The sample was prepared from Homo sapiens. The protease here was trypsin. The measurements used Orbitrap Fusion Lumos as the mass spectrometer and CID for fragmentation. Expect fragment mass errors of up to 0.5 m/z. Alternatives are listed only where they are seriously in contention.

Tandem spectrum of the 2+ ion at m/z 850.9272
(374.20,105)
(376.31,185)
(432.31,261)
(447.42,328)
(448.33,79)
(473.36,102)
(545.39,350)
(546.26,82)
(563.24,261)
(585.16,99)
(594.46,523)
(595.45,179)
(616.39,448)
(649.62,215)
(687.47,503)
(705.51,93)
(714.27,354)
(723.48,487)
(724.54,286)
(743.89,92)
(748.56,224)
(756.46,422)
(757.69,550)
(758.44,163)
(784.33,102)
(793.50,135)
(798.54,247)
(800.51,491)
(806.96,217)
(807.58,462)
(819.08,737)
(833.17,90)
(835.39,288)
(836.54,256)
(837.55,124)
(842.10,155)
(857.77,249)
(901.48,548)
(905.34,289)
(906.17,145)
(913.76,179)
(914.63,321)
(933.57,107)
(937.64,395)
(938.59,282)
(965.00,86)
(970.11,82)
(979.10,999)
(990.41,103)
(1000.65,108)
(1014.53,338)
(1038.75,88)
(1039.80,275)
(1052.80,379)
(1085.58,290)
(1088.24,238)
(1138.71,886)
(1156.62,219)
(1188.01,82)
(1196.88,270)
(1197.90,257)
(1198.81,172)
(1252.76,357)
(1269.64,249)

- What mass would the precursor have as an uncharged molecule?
  Take the m/z, subtract 1.00728, multiply what remains by 2, and you get 1699.840 Da.

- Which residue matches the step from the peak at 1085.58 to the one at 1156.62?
  The residue matching the gap of 71.04 is alanine (A), residue mass 71.04.

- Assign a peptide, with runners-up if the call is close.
  1. (+42.01)-M(+15.99)MQNPQILAALQER: 0.90
2. (+42.01)-MM(+15.99)QNPQILAALQER: 0.05

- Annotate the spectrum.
  432.31 y3, 545.39 y4, 563.24 b4, 616.39 y5, 687.47 y6, 756.46 y13++, 800.51 y7, 842.10 precursor-H2O++, 901.48 b7, 1014.53 b8, 1085.58 b9, 1138.71 y10, 1156.62 b10, 1252.76 y11, 1269.64 b11

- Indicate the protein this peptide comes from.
  Nucleosome assembly protein 1-like 1 (NAP1L1, P55209), residues 42 to 55.

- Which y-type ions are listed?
  y3, y4, y5, y6, y7, y10, y11 and y13.

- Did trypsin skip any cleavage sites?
  Zero missed sites.